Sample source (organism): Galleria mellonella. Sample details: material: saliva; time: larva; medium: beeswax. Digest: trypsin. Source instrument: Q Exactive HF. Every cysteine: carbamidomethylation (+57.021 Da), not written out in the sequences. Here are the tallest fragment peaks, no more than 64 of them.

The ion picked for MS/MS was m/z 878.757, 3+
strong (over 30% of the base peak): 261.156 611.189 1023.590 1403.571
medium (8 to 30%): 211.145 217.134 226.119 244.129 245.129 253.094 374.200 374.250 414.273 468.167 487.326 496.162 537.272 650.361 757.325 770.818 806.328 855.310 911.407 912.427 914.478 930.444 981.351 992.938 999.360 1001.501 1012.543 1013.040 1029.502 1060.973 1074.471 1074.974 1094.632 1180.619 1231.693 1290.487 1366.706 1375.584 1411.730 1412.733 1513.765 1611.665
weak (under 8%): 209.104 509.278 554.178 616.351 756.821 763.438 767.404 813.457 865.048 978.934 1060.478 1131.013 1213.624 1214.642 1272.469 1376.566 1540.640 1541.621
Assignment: (-17.03)-QSCHDPFGSFSGLHAPLYYLINK (prob. 0.99)
Elemental formula: C122H172N30O34S
Calculated monoisotopic mass: 2633.2373 Da
Explained intensity: 70%
Cleavages seen: 13 of 22
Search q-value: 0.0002
Protein: Transferrin (LOC113509694, Q6UQ29)
Residues: 475-497
Taxon: Galleria mellonella
Measured neutral mass: 2633.249 Da
Ions assigned: 261.156 [y2], 487.326 [y4], 813.457 [y6], 1023.590 [y8], 1094.632 [y9], 1231.693 [y10], 616.351 [y10++], 1012.543 [y18++], 496.162 [b4], 611.189 [b5], 855.310 [b7], 999.360 [b9], 1290.487 [b12], 1403.571 [b13], 1540.640 [b14], 770.818 [b14++], 1611.665 [b15], 911.407 [b17++], 992.938 [b18++], 1074.471 [b19++], 1131.013 [b20++], 244.129 [y2-NH3], 981.351 [b9-H2O], 1272.469 [b12-H2O], 468.167 [a4], 1375.584 [a13], 209.104 [internal-HA], 211.145 [internal-PL], 217.134 [internal-PF-CO], 245.129 [internal-PF], 253.094 [internal-HD], 537.272 [internal-PLYY], 650.361 [internal-PLYYL], 763.438 [internal-PLYYLI], 1013.040 [y18++ iso1], 1074.974 [b19++ iso1]